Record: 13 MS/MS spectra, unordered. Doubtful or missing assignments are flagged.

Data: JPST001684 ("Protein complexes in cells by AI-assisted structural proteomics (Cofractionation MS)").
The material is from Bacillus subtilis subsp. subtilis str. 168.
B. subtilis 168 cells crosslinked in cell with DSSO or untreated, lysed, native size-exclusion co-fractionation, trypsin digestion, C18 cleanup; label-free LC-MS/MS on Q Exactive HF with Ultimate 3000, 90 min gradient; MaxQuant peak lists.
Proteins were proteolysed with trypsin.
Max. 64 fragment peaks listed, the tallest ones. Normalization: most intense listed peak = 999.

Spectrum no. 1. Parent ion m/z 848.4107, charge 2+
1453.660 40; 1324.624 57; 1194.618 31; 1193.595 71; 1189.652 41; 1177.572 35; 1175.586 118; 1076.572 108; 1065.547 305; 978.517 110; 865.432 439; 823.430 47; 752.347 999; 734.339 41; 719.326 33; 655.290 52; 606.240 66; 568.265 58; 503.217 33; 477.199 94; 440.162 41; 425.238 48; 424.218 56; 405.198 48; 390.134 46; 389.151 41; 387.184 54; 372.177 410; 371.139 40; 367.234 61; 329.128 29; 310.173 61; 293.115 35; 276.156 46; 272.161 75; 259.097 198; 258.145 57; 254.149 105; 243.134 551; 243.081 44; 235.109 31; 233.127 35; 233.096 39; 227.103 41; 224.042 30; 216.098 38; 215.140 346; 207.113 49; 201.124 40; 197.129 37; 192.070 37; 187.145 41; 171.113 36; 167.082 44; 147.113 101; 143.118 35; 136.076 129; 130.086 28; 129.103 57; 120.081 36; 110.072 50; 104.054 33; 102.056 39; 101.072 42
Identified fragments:
147.113  y(1) +K
276.156  y(2) +E
405.198  y(3) +E
568.265  y(4) +Y
655.290  y(5) +S
752.347  y(6) +P
865.432  y(7) +L
978.517  y(8) +I
1065.547  y(9) +S
1193.595  y(10) +Q
243.134  b(2) +LE
372.177  b(3) +E
503.217  b(4) +M
129.103  y(1)-H2O
130.086  y(1)-NH3
258.145  y(2)-H2O
387.184  y(3)-H2O
734.339  y(6)-H2O
424.218  y(7)-H2O^2
1175.586  y(10)-H2O
215.140  a(2)
201.124  SI internal
216.098  QS internal
293.115  YE internal
371.139  EMQ-H2O internal
389.151  EMQ internal
390.134  EEM internal
477.199  PSYE internal
606.240  PSYEE internal
101.072  Q immonium
102.056  E immonium
104.054  M immonium
136.076  Y immonium
Proposed peptide: LEEMQSILPSYEEK - confident, 99%
Modified residues: none | Matched intensity: 74% | Bond coverage: 12 of 13

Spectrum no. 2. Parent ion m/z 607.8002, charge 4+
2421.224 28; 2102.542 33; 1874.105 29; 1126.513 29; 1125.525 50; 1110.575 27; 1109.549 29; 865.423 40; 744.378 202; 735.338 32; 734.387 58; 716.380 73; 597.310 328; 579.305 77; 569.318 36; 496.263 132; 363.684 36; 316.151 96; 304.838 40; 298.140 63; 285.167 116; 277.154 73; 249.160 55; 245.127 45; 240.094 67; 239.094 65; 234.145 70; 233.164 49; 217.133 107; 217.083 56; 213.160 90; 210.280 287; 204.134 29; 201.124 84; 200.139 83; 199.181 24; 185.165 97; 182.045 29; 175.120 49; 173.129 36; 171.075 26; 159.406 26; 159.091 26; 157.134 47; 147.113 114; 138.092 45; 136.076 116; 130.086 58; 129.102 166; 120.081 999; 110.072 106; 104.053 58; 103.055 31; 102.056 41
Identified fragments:
147.113  y(1) +K
234.145  y(2) +S
734.387  y(6)
865.423  y(7) +M
1109.549  y(9) +PF
285.167  b(3) +RGA
496.263  b(5) +PN
597.310  b(6) +T
744.378  b(7) +F
129.102  y(1)-H2O
130.086  y(1)-NH3
579.305  b(6)-H2O
363.684  b(7)-H2O^2
569.318  a(6)
716.380  a(7)
173.129  VT-CO internal
185.165  IV-CO internal
201.124  VT internal
213.160  IV internal
217.083  TD internal
217.133  PF-CO internal
245.127  PF internal
298.140  VTD-H2O internal
316.151  VTD internal
104.053  M immonium
110.072  H immonium
120.081  F immonium
136.076  Y immonium
Proposed peptide: RGAPNTFIVTDM[Oxidation]PFMSYHLSK - probable, 90%
Modified residues: oxidation on M12 | Matched intensity: 73% | Bond coverage: 9 of 20

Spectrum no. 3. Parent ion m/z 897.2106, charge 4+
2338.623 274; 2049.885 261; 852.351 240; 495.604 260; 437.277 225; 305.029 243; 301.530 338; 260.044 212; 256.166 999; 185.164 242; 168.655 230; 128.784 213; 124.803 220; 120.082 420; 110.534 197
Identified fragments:
852.351  y(8)
256.166  b(3) +AAI
120.082  F immonium
Proposed peptide: AAIVC[+71.0371]EPSLVSLAHELSFGDLVLLGKGEEM[+15.9949]TGGR - possible, 60%

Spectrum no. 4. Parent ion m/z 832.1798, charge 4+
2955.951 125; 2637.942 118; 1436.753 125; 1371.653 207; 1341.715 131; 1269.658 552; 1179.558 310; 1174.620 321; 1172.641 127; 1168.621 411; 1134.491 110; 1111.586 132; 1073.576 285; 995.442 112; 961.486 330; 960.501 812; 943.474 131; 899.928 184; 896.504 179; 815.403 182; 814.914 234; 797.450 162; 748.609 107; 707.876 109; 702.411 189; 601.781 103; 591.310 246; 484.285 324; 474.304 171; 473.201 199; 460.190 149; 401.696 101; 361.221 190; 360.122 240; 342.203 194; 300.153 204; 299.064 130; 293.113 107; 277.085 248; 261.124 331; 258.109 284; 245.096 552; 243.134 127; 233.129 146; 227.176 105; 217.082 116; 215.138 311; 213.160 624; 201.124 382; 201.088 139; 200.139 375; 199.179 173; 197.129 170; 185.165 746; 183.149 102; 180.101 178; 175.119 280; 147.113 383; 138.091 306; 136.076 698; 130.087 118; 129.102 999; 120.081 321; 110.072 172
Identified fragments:
147.113  y(1) +K
484.285  y(4) +HSL
797.450  y(7) +EAI
896.504  y(8) +V
1111.586  y(11) +GSA
1168.621  y(12) +G
1269.658  y(13) +T
601.781  b(10)^2
707.876  b(12)^2 +IV
814.914  b(14)^2 +VD
129.102  y(1)-H2O
130.087  y(1)-NH3
1436.753  y(15)-NH3
183.149  a(2)
300.153  AVE internal
360.122  DPM[Oxidation] internal
473.201  DPM[Oxidation]L internal
110.072  H immonium
120.081  F immonium
Proposed peptide: LPSDVEEREFIVVDPM[Oxidation]LATGGSAVEAIHSLK - probable, 90%
Modified residues: oxidation on M16 | Matched intensity: 31% | Bond coverage: 10 of 30

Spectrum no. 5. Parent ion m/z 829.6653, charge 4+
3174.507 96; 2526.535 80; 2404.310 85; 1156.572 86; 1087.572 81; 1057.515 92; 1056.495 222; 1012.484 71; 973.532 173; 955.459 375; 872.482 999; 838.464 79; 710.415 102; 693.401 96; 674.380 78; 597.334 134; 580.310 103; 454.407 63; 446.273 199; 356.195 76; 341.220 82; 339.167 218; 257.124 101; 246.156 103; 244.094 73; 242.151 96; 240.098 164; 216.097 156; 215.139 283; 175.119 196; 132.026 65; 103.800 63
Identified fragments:
175.119  y(1) +R
246.156  y(2) +A
446.273  y(4) +SL
674.380  y(6) +LD
872.482  y(8) +PT
973.532  y(9) +T
1087.572  y(10) +N
257.124  b(2) +QQ
356.195  b(3) +V
597.334  b(5) +LQ
710.415  b(6) +L
240.098  b(2)-NH3
339.167  b(3)-NH3
580.310  b(5)-NH3
693.401  b(6)-NH3
215.139  TL internal
216.097  TN internal
242.151  LQ internal
244.094  NE internal
341.220  QVL internal
Proposed peptide: QQVLQLLGSNETGSSAAGTNSNANTPTLDSLAR - probable, 90%
Modified residues: none | Matched intensity: 72% | Bond coverage: 11 of 32

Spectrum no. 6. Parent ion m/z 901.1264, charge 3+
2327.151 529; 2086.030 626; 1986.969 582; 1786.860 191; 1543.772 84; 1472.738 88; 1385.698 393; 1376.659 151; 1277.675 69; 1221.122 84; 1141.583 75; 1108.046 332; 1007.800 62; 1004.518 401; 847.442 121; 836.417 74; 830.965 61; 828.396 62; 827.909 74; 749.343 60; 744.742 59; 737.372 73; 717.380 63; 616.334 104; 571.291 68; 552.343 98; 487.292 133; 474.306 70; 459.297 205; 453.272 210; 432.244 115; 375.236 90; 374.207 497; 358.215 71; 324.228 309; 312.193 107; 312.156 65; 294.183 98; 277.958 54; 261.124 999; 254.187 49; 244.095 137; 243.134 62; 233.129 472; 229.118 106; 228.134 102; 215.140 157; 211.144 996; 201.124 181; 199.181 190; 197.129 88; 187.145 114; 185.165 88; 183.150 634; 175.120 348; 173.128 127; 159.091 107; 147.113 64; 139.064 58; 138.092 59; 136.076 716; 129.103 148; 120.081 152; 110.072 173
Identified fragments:
175.120  y(1) +R
375.236  y(3) +SI
474.306  y(4) +V
717.380  y(6) +NE
1004.518  y(8) +C[+71.0371]L
1141.583  y(9) +H
571.291  y(9)^2
1385.698  y(11) +PF
1472.738  y(12) +S
1543.772  y(13) +A
836.417  y(14)^2 +Q
1786.860  y(15) +D
1986.969  y(17) +TV
2086.030  y(18) +V
1108.046  y(19)^2 +E
1221.122  y(21)^2 +LI
261.124  b(2) +YP
374.207  b(3) +L
487.292  b(4) +I
616.334  b(5) +E
2327.151  b(20)
358.215  y(3)-NH3
827.909  y(14)-NH3^2
233.129  a(2)
459.297  a(4)
173.128  VT-CO internal
183.150  PL-CO internal
201.124  VT internal
211.144  PL internal
215.140  IE-CO internal
228.134  LN internal
229.118  EV internal
243.134  IE internal
244.095  DQ internal
324.228  PLI internal
453.272  PLIE internal
552.343  PLIEV internal
110.072  H immonium
120.081  F immonium
136.076  Y immonium
Proposed peptide: YPLIEVTVDQASPFHC[+71.0371]LNEVSIR - probable, 90%

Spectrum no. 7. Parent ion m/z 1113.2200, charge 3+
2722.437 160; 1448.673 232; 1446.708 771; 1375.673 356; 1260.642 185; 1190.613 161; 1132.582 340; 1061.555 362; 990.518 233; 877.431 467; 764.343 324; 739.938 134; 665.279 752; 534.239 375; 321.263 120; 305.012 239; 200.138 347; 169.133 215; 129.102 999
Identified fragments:
534.239  y(4)
665.279  y(5) +M
764.343  y(6) +V
877.431  y(7) +L
990.518  y(8) +L
1061.555  y(9) +A
1132.582  y(10) +A
1260.642  y(12) +GA
1375.673  y(13) +D
1446.708  y(14) +A
200.138  b(2) +AK
1190.613  b(12)
129.102  y(1)-H2O
Proposed peptide: AKPVFDTSSGTVTAANSSGIADGAAALLVMEEEK - probable, 90%
Modified residues: none | Matched intensity: 84% | Bond coverage: 12 of 33

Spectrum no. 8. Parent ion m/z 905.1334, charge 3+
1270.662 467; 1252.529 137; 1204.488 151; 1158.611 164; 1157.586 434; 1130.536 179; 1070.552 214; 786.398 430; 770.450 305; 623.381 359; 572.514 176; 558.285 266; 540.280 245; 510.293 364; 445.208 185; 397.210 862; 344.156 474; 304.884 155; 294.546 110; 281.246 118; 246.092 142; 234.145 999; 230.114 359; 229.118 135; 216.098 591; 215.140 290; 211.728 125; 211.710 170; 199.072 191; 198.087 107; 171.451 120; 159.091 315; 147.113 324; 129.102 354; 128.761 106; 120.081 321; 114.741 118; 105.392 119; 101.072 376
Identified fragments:
147.113  y(1) +K
234.145  y(2) +S
397.210  y(3) +Y
510.293  y(4) +L
623.381  y(5) +L
770.450  y(6) +F
1070.552  y(8) +NW
1157.586  y(9) +S
1270.662  y(10) +L
216.098  b(2) +TN
344.156  b(3) +Q
445.208  b(4) +T
558.285  b(5) +L
786.398  b(7) +VE
129.102  y(1)-H2O
198.087  b(2)-H2O
199.072  b(2)-NH3
540.280  b(5)-H2O
215.140  TL internal
229.118  VE internal
230.114  QT internal
101.072  Q immonium
120.081  F immonium
159.091  W immonium
Proposed peptide: TNQTLVENSLNTQLSNWFLLYSK - confident, 99%
Modified residues: none | Matched intensity: 81% | Bond coverage: 14 of 22

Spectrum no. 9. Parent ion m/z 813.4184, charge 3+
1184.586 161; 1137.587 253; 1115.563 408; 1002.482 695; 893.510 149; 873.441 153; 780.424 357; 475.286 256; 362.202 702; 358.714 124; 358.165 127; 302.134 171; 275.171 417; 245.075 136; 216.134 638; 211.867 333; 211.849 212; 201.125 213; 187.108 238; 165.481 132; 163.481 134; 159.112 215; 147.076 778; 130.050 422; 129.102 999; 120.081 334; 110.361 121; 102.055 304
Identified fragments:
147.076  y(1) +Q
275.171  y(2) +K
362.202  y(3) +S
475.286  y(4) +I
780.424  y(7) +SAF
893.510  y(8) +L
873.441  b(8)
1002.482  b(9) +E
1115.563  b(10) +I
130.050  y(1)-NH3
1184.586  b(11)-H2O
159.112  SV-CO internal
187.108  SV internal
201.125  IS internal
216.134  SK internal
245.075  DE internal
302.134  SVD internal
102.055  E immonium
120.081  F immonium
Proposed peptide: IRQTGESTEISVDELSAFISKQ - probable, 90%
Modified residues: none | Matched intensity: 73% | Bond coverage: 9 of 21

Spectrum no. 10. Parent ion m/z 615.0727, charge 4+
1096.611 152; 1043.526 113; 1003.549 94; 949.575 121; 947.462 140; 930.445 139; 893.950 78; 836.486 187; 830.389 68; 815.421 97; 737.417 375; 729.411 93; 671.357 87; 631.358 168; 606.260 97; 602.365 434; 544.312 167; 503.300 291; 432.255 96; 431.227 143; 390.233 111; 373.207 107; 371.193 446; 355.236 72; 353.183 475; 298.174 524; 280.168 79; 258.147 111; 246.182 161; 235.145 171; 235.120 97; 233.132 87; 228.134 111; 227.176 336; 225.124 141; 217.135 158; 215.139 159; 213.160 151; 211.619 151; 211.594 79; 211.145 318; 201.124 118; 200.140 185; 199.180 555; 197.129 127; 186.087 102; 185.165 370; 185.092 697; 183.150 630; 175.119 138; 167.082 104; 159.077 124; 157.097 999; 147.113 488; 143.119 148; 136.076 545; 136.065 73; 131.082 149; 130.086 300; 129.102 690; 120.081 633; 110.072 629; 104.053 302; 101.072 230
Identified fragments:
147.113  y(1) +K
246.182  y(2) +V
390.233  y(4) +GS
737.417  y(7) +SFL
836.486  y(8) +V
949.575  y(9) +I
1096.611  y(10) +M[Oxidation]
185.092  b(2) +SP
298.174  b(3) +I
129.102  y(1)-H2O
130.086  y(1)-NH3
373.207  y(4)-NH3
167.082  b(2)-H2O
280.168  b(3)-H2O
157.097  a(2)
183.150  PI-CO internal
185.165  LV-CO internal
199.180  IL-CO internal
211.145  PI internal
213.160  LV internal
227.176  IL internal
235.120  PH internal
258.147  LGS internal
104.053  M immonium
110.072  H immonium
120.081  F immonium
136.076  Y immonium
Proposed peptide: SPILVYGHMEPHM[Oxidation]IVSFLGSVK - likely, 70% / SPILVYGHM[Oxidation]EPHMIVSFLGSVK - unlikely, 20%

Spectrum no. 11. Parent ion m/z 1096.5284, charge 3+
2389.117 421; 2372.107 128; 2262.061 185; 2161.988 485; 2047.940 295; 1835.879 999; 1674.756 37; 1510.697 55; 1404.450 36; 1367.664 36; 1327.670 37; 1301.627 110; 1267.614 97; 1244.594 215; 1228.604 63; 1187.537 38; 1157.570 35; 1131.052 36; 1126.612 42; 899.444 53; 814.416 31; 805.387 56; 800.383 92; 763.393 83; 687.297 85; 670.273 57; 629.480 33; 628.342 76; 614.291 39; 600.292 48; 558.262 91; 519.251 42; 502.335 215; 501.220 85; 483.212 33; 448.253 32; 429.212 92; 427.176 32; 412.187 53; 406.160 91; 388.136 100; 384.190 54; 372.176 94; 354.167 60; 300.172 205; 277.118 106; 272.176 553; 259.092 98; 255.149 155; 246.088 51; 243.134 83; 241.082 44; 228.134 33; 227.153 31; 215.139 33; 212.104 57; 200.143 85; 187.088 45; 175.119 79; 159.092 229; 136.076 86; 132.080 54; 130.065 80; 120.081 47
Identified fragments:
175.119  y(1) +R
502.335  y(4) +LLT
805.387  y(13)^2
1835.879  y(15) +PE
2047.940  y(17) +PD
2161.988  y(18) +N
1131.052  y(19)^2 +V
2389.117  y(20) +Q
1244.594  y(21)^2 +V
300.172  b(2) +WL
429.212  b(3) +E
558.262  b(4) +E
687.297  b(5) +E
800.383  b(6) +L
899.444  b(7) +V
2372.107  y(20)-NH3
272.176  a(2)
212.104  NP internal
215.139  LT internal
228.134  VQ internal
241.082  EE-H2O internal
243.134  LE internal
259.092  EE internal
354.167  LEE-H2O internal
372.176  LEE internal
388.136  EEE internal
501.220  LEEE internal
120.081  F immonium
159.092  W immonium
Proposed peptide: WLEEELVQVNPDPESREEEQFSDLLTR - confident, 99%
Modified residues: none | Matched intensity: 70% | Bond coverage: 13 of 26

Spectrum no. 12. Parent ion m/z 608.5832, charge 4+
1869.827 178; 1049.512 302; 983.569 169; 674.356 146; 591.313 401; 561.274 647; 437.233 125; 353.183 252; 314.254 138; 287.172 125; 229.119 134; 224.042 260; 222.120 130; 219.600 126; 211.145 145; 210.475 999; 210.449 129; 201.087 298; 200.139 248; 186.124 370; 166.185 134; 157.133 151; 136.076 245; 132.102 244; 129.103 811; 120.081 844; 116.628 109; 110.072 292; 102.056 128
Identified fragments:
561.274  y(6)
674.356  y(7) +L
983.569  y(10) +PLV
1049.512  b(9)
287.172  TGK internal
102.056  E immonium
120.081  F immonium
Proposed peptide: LREFDSPGFITGKPLVLGGSQGR - possible, 60%

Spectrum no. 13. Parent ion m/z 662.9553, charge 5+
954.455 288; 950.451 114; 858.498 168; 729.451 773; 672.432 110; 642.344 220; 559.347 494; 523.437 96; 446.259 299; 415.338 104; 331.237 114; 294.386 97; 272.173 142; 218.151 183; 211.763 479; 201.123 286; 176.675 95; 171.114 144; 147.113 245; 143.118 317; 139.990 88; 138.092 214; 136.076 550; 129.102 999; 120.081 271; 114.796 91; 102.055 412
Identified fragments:
147.113  y(1) +K
218.151  y(2) +A
331.237  y(3) +I
446.259  y(4) +D
559.347  y(5) +I
672.432  y(6) +I
729.451  y(7) +G
858.498  y(8) +E
954.455  b(8)
129.102  y(1)-H2O
201.123  y(2)-NH3
143.118  GI-CO internal
171.114  GI internal
102.055  E immonium
136.076  Y immonium
Proposed peptide: YKADEAYLVGEGKKPIDAYLDIEGIIDIAK - probable, 90%
Modified residues: none | Matched intensity: 73% | Bond coverage: 9 of 29